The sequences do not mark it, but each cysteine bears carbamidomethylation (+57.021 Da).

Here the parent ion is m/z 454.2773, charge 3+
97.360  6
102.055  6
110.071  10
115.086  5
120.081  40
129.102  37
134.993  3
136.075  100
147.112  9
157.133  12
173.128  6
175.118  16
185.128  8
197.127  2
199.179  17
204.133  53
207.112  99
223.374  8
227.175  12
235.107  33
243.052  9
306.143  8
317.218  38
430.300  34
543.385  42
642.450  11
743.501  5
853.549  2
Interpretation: AYAALGATVLLLGK
Certainty: 99%
PTMs: none
Formula: C64H109N15O17
Calculated monoisotopic mass: 1359.8126 Da
Error: -1.8 ppm
Share of listed intensity explained: 82%
Bond coverage: 9 of 13
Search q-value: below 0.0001
Observed mass: 1359.810 Da
Fragment annotation:
immonium Y	136.075
a(2)	207.112
y(2)	204.133
y(5)	543.385
y(3)	317.218
y(1)-H2O	129.102
y(4)	430.300
b(2)	235.107
internal-LL-CO	199.179
internal-AL-CO	157.133
internal-LL	227.175
y(6)	642.450
y(1)	147.112
b(3)	306.143
internal-AL	185.128
y(7)	743.501
y(9)-H2O	853.549

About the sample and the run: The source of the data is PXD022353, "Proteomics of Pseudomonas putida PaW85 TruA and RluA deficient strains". Source organism: Pseudomonas putida KT2440. The sample: strain: PaW85 (KT2440 isogenic); material: whole cells; genotype: wild type; medium: M9 glucose + casamino acids; time: mid-log phase. The protease used was trypsin. MS instrument: LTQ Orbitrap XL.